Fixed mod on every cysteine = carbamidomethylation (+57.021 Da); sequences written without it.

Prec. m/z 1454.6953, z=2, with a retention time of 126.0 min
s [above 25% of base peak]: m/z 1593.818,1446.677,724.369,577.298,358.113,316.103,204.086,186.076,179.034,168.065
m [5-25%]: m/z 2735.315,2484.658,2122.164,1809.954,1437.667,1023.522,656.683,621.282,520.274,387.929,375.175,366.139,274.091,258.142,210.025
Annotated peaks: 520.274 = y4, 577.298 = y5 +G, 724.369 = y6 +F, 1023.522 = y8 +WL, 1593.818 = y13, 258.142 = y2-H2O
Peptide matches:
- QLNPTETGEMVDGDRLEWLFGPFEK | 60%

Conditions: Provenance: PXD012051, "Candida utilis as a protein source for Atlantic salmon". The sample comes from Salmo salar. Sample conditions: material: blood plasma. Protease: trypsin. The experiment used Q Exactive as its mass spectrometer.